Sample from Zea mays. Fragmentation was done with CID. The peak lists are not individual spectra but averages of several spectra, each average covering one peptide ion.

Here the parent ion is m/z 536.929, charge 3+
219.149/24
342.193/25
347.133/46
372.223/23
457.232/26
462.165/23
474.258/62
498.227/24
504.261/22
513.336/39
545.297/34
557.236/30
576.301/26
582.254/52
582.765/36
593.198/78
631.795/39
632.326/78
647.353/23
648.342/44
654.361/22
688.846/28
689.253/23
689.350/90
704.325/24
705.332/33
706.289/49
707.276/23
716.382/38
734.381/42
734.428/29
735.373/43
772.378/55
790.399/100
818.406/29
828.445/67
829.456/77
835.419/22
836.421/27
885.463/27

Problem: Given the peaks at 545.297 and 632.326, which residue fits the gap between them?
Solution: The gap equals 87.029 and corresponds to serine (S), which has a residue mass of 87.032.

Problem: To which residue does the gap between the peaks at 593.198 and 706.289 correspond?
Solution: The separation is 113.091, consistent with leucine or isoleucine (L/I) at residue mass 113.084.

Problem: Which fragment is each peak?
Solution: y4 474.258, y5 +A 545.297, y6 +S 632.326, y7 +G 689.350, y8 +T 790.399, b3 +MSQ 347.133, b5 +MD 593.198, b6 +I 706.289, y4-NH3 457.232, y8-H2O 772.378, y9-H2O 885.463, b6-NH3 689.253, internal DIL 342.193, internal SQMD 462.165

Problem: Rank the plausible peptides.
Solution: MSQMDILTGSAGEIR, high

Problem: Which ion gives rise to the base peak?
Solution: m/z 790.399, ion y8, the last 8 residues (TGSAGEIR), charge 1+.

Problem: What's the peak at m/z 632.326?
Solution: The annotation at m/z 632.326 is y6, which stands for the last 6 residues (SAGEIR), charge 1+.

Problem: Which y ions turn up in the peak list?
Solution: y4, y5, y6, y7 and y8.

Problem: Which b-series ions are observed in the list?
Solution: b3, b5 and b6.